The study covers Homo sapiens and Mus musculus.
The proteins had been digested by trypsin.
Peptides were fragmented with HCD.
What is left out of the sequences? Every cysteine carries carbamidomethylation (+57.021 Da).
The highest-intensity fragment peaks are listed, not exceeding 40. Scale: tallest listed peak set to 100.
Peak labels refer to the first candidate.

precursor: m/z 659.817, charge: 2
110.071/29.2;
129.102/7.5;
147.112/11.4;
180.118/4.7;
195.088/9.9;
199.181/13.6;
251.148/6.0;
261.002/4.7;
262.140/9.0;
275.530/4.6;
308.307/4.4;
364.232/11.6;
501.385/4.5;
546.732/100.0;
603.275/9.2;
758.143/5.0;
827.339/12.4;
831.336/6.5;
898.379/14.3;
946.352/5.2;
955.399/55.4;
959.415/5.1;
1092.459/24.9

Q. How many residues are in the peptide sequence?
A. 12 amino acid residues.

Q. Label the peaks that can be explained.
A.
- y10^2, 546.732
- y9, 955.399
- immonium H, 110.071
- y10, 1092.459
- y8, 898.379
- a2, 199.181
- y7, 827.339
- b3, 364.232
- y1, 147.112
- HG internal, 195.088
- y11^2, 603.275
- y2, 262.140
- y1-18, 129.102
- IH internal, 251.148

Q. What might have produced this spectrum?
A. IIHGAGYSEEDK [99%]

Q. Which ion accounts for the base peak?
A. That peak, m/z 546.732, is y10^2: the last 10 residues (HGAGYSEEDK), charge 2+.

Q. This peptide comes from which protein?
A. Guanine nucleotide-binding protein subunit alpha-11 (GNA11, P29992, Homo sapiens), residues 61 to 72; number of other genes with the same peptide: 1.